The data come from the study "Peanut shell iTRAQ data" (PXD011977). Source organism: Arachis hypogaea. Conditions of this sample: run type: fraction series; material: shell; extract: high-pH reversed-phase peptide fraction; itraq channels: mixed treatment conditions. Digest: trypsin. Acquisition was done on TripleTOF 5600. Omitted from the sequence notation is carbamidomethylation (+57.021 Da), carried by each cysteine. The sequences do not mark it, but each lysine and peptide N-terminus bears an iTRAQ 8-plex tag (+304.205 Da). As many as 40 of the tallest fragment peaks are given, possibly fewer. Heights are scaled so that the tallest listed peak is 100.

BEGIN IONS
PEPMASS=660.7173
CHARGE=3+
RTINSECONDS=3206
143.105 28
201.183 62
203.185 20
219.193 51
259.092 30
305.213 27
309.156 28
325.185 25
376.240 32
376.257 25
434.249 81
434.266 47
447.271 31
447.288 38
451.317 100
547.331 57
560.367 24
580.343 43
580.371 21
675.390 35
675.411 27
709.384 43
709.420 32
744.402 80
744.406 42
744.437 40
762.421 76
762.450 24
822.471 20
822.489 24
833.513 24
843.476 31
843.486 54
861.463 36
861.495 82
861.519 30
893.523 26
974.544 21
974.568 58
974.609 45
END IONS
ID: ELQSVILALEEK (confidence 99%)
Formula: C75[13C]14H154N20[15N]2O27 | Theoretical neutral mass: 1979.1764 Da | Intensity explained: 46% | Bond coverage: 10 of 11 | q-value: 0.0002 | Precursor neutral mass: 1979.130 Da
What each peak is: 259.092 int. EE | 305.213 intact tag | 434.249 b1 | 447.271 y5++ | 451.317 y1 | 547.331 b2 | 580.371 y2 | 675.390 b3 | 744.406 b4-H2O | 762.421 b4 | 822.489 y4 | 843.486 b5-H2O | 861.495 b5 | 893.523 y5 | 974.568 b6